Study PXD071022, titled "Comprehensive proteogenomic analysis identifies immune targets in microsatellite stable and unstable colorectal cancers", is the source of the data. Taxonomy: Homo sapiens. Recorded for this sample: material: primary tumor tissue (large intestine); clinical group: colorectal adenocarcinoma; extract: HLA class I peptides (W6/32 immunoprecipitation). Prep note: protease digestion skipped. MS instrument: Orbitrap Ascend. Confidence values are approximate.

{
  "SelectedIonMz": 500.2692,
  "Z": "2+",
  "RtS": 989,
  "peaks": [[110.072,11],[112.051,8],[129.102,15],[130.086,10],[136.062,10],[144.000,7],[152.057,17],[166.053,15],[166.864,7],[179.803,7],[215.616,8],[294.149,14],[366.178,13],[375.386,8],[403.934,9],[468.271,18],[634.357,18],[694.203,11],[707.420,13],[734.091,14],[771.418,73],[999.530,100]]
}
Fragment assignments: y2 +M[+15.9949]K (294.149), y5 +QVL (634.357), y6 +H (771.418), b3 +VEH (366.178), y1-18 (129.102), y1-17 (130.086), y6-64 (707.420), prec-64(2+) (468.271), prec (999.530), H immonium (110.072)
First choice: VEHQVLM[+15.9949]K
Certainty: 55%
Close rivals: VEHLVQKM[+15.9949] [30%]
More than one sequence is compatible with the scan.
Observed mass: 998.524 Da